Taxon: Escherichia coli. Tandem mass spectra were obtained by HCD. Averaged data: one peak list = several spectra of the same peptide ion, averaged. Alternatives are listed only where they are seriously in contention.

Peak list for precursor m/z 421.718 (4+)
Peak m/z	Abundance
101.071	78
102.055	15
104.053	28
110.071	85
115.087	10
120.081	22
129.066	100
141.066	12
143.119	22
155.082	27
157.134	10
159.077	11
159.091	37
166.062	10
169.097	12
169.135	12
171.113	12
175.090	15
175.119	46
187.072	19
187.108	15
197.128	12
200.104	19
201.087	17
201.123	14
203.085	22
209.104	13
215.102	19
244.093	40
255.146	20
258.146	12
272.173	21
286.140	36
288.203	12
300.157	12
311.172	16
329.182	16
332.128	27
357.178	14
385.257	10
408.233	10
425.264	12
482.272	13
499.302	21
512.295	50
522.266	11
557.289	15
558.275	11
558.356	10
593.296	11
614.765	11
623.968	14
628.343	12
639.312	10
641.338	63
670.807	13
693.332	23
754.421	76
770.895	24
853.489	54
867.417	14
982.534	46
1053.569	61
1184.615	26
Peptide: GAANGLM(ox)AEVLESHIR
Est. probability: 0.99
Other possibilities: n/a
Modifications: oxidation on M7
Formula: C70H118N22O24S
Calculated monoisotopic mass: 1682.8410 Da
Matched intensity: 52%
Backbone bonds with an ion: 11 of 15
Protein: Transcriptional repressor FrmR (frmR, P0AAP3)
Protein positions: 47-62
Peak labels:
* 129.066 = b2
* 110.071 = Imm-H
* 101.071 = a2
* 754.421 = y6
* 641.338 = y5
* 1053.569 = y9
* 853.489 = y7
* 512.295 = y4
* 175.119 = y1
* 982.534 = y8
* 104.053 = Imm-M
* 143.119 = internal-GL-CO
* 200.104 = b3
* 201.087 = internal-AE
* 102.055 = Imm-E
* 300.157 = internal-AEV
* 288.203 = y2
* 425.264 = y3
* 171.113 = internal-GL
* 408.233 = y3-NH3